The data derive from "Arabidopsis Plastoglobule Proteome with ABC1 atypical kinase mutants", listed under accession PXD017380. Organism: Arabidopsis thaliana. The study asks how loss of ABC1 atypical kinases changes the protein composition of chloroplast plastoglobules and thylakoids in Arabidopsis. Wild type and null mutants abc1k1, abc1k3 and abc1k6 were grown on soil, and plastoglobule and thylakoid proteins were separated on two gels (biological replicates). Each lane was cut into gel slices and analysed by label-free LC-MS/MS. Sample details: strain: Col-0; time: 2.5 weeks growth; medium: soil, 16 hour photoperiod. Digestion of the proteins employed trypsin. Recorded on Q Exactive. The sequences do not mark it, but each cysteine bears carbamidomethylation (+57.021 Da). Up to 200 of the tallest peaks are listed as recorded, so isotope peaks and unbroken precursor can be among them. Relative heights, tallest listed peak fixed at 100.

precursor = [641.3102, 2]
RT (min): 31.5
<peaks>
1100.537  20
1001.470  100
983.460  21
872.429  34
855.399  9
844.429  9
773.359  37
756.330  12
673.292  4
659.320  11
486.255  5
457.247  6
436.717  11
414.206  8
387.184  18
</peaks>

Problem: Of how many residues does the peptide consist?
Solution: It contains 10 residues.

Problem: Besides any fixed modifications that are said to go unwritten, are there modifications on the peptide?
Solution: Yes, namely oxidation on W5.

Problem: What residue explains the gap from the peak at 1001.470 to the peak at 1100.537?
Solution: Gap 99.067: valine (V), residue mass 99.068.

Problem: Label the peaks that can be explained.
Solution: 387.184 (b6 2+), 436.717 (b7 2+), 457.247 (b4), 659.320 (b5), 756.330 (b6-NH3), 773.359 (b6), 844.429 (a7), 855.399 (b7-NH3), 872.429 (b7), 983.460 (b8-H2O), 1001.470 (b8), 1100.537 (b9)

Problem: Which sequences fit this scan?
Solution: KAEQW[+15.9949]NVEVY, probable, 85%; else anything else, outside chance, 15%

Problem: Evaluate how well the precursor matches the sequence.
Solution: The theoretical m/z is 641.3091, which gives an error of +1.7 ppm.